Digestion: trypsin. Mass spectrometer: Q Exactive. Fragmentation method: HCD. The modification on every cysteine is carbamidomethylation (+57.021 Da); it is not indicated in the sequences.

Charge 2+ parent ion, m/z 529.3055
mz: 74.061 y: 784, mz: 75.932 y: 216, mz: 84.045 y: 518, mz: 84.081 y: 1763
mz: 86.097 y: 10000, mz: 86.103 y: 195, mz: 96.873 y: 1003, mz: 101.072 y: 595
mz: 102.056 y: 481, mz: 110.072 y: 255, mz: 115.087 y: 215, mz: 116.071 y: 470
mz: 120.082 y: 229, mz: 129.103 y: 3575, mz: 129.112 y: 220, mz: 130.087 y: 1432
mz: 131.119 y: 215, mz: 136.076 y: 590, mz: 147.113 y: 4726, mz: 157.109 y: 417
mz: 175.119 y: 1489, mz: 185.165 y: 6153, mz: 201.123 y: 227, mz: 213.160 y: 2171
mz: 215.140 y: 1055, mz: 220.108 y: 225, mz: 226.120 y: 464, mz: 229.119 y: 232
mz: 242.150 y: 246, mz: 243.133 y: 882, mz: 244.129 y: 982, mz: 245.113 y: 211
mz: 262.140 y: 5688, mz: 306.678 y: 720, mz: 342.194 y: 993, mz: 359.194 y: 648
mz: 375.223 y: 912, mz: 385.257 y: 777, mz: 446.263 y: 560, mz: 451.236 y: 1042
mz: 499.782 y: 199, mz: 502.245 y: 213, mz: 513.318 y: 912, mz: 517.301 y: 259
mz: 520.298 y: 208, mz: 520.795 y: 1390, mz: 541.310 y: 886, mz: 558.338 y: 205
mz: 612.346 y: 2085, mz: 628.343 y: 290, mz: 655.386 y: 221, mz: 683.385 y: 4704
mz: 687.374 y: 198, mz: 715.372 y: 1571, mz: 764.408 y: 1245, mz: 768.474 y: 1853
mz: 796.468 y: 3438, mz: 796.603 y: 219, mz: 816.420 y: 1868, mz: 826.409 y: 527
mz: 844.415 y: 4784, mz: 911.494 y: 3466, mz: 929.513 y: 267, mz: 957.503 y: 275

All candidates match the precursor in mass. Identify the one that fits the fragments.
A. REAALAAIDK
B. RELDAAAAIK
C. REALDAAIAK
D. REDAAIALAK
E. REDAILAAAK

Candidate A. Ion types: b and y; matched: 12 for A, 2 for B, 2 for C, 2 for D and 2 for E.

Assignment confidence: 99%
Marked peaks: imm(L/I) at 86.097 | y2 at 262.140 | y1 at 147.113 | b7 at 683.385 | y1-H2O at 129.103 | b9 at 911.494 | b8 at 796.468 | b6 at 612.346 | a8 at 768.474 | imm(K-NH3) at 84.081 | y1-NH3 at 130.087 | prec-NH3 2+ at 520.795 | b7 2+ at 342.194 | y2-H2O at 244.129 | y3 at 375.223 | a5 at 513.318 | b5 at 541.310 | b6 2+ at 306.678 | y4 at 446.263 | imm(E-H2O) at 84.045 | imm(E) at 102.056 | y5 at 517.301 | int. ID at 229.119 | int. ID-CO at 201.123 | a7 at 655.386 | a1 at 129.112 | y2-NH3 at 245.113 | prec-H2O 2+ at 520.298